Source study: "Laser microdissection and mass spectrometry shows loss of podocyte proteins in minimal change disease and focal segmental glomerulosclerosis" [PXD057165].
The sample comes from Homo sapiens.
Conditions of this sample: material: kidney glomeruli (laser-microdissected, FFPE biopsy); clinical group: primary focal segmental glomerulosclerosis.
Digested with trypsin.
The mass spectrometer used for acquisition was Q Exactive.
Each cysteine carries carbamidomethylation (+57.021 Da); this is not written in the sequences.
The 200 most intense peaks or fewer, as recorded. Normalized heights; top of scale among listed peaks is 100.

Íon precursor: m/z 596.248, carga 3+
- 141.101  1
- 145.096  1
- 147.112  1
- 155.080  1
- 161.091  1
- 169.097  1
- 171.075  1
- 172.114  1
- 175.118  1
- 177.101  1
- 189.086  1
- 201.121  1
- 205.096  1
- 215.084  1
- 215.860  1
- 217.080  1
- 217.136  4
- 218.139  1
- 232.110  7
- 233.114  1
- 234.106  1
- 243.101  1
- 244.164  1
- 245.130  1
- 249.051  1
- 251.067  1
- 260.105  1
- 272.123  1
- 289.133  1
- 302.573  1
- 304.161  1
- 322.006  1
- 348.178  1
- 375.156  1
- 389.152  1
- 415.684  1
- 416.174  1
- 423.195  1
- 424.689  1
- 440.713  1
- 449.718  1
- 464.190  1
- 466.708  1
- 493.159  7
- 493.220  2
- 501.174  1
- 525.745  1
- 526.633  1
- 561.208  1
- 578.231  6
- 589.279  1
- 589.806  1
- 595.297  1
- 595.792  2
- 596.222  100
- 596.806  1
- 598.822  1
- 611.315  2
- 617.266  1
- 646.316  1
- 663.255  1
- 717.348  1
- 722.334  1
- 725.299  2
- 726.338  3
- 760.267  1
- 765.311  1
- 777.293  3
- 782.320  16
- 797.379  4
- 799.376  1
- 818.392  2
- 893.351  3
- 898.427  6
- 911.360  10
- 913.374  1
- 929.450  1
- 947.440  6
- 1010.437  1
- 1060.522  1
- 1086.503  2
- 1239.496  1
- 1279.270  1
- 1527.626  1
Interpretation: CVCKDNVEGFNCER [confident]
Mods: only the fixed ones | Chemical formula: C70H111N23O26S3 | Share of listed intensity explained: 26% | Protein: Laminin subunit gamma-1 (LAMC1, P11047) | Protein positions: 463-476 | Precursor neutral mass: 1785.722 Da | Order not fixed by the main ion series: C1-V2, C3-K4
Peak assignments: y1 at 175.118 | internal GF-CO at 177.101 | internal GF at 205.096 | a2 at 232.110 | a2 isotope at 233.114 | b2 at 260.105 | internal CK at 289.133 | y2 at 304.161 | b6²⁺ at 389.152 | y3 at 464.190 | y4-NH3 at 561.208 | y4 at 578.231 | b5 at 663.255 | y5 at 725.299 | b6-NH3 at 760.267 | b6 at 777.293 | y6 at 782.320 | y7-H2O at 893.351 | y7 at 911.360 | y8 at 1010.437 | y10 at 1239.496 | y12 at 1527.626